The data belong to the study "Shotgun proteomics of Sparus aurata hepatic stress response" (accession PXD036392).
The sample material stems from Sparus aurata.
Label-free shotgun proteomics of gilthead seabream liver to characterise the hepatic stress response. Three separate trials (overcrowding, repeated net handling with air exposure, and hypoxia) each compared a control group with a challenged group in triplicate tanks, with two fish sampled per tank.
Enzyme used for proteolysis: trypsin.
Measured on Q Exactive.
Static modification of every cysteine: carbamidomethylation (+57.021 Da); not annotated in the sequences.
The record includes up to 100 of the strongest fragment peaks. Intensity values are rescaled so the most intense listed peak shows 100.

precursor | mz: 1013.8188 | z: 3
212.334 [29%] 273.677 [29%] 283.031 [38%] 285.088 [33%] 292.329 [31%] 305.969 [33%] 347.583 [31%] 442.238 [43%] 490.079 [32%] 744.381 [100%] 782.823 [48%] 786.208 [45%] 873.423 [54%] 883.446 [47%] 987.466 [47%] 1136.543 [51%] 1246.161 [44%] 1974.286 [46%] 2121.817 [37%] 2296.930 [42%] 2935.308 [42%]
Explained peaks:
y6 744.381
y7 +E 873.423
y8 +N 987.466
b12 1136.543
Call: GPARPPSSMPASPGYTQLEQNEPMNNLR
Match confidence: 0.60
Measured neutral mass: 3038.435 Da